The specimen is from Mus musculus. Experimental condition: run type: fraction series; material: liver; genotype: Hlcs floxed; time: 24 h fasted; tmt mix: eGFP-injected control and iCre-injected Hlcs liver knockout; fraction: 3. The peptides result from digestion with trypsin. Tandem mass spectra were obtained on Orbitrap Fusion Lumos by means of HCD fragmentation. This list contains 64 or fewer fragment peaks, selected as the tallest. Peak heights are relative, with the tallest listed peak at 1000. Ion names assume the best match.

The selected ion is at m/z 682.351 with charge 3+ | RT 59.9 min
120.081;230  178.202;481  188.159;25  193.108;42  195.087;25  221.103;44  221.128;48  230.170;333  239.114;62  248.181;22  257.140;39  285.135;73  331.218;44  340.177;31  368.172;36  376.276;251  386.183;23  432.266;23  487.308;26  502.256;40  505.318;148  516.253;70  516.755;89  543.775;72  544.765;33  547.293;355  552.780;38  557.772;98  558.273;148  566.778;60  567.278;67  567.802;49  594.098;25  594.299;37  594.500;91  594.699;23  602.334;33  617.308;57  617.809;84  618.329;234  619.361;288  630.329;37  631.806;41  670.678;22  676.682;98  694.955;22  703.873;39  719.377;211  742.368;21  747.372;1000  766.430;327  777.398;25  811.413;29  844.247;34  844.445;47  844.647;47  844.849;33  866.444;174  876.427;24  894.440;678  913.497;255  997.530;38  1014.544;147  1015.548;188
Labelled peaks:
- Imm-F, 120.081
- internal HT-18, 221.103
- tag ion, 230.170
- internal HT, 239.114
- internal FH-28, 257.140
- internal FH, 285.135
- b1, 331.218
- internal FHT-18, 368.172
- y1, 376.276
- internal FHT, 386.183
- b2, 432.266
- y2-18, 487.308
- y2, 505.318
- b7(2+), 516.253
- b7(2+) isotope, 516.755
- b3, 547.293
- b8-18(2+), 557.772
- b8(2+), 566.778
- b8(2+) isotope, 567.278
- y3-17, 602.334
- b4, 618.329
- y3, 619.361
- prec-17(3+), 676.682
- a5, 719.377
- b5, 747.372
- y4, 766.430
- a6, 866.444
- b6-18, 876.427
- b6, 894.440
- y5, 913.497
- y6, 1014.544
Peptide call: (tmt)-TTDAEFHTFFNEK(tmt)
Confidence: 0.99
Could also be: none in contention
Molecular formula: C88[13C]8H139N19[15N]2O28; Theoretical neutral mass: 2044.0308 Da; Intensity explained: 74%; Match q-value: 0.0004; Organism: Mus musculus; Observed mass: 2044.031 Da; Residues whose order the peaks leave open: none